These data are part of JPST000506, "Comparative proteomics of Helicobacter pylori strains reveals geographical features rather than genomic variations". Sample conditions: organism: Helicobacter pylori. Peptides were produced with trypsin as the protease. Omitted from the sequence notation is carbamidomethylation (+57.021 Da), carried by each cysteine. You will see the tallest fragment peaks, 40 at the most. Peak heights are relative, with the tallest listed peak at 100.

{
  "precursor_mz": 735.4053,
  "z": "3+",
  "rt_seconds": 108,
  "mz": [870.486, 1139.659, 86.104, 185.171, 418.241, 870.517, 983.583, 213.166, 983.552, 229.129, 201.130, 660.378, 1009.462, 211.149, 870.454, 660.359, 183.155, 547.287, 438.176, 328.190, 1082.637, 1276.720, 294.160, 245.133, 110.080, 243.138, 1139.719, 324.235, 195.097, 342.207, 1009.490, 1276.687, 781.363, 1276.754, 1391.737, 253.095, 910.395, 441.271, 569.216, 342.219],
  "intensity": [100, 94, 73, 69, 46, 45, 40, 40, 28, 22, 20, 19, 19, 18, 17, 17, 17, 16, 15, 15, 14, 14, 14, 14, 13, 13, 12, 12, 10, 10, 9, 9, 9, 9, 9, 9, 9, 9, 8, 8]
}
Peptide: IVIDLMGADHGVLPIIEGVSR
Confidence: very high
Modified residues: none
Formula: C98H166N26O29S
Bonds covered: 10 of 20
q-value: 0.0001
Source protein: Phosphate acyltransferase (plsX, Q9ZMN1)
Position in protein: 3-23
Neutral mass: 2203.194 Da
Stretches of unproven order: I1-D4, L5-A8, P14-I15, G18-R21
Peaks accounted for: y4 at 418.24, b4 at 441.27, y5 at 547.29, y6 at 660.36, y8 at 870.52, y9 at 983.58, y10 at 1082.64, y11 at 1139.66, y12 at 1276.75, y13 at 1391.74